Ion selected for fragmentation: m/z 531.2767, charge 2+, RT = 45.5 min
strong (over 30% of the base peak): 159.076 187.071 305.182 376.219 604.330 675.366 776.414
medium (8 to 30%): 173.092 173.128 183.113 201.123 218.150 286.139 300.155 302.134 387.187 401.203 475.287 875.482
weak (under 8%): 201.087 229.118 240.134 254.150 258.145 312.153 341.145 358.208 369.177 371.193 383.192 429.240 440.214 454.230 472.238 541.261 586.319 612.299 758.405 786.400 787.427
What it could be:
1. GEVTAEVASAK (0.99)
Elemental formula: C44H76N12O18 | Bond coverage: 8 of 10 | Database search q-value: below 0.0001 | Organism: Ruegeria pomeroyi
Fragment assignments: 218.150 is y2 +AK, 305.182 is y3 +S, 376.219 is y4 +A, 475.287 is y5 +V, 604.330 is y6 +E, 675.366 is y7 +A, 776.414 is y8 +T, 875.482 is y9 +V, 187.071 is b2 +GE, 286.139 is b3 +V, 387.187 is b4 +T, 201.123 is y2-NH3, 358.208 is y4-H2O, 586.319 is y6-H2O, 758.405 is y8-H2O, 429.240 is y9-H2O^2, 369.177 is b4-H2O, 440.214 is b5-H2O, 159.076 is a2, 258.145 is a3, 173.092 is internal TA, 201.087 is internal AE, 229.118 is internal EV, 300.155 is internal AEV, 302.134 is internal TAE, 371.193 is internal AEVA, 401.203 is internal EVTA

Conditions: Species listed for the study: Alteromonas macleodii and Ruegeria pomeroyi DSS-3. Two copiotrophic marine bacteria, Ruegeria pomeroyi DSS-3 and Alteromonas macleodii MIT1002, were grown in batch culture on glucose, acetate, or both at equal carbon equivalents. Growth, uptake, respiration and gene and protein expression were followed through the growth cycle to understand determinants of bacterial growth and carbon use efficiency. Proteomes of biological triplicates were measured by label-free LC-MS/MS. Sample conditions: strain: DSS-3; material: cells; medium: acetate. Protease used: trypsin. For these measurements the instrument was Orbitrap Fusion.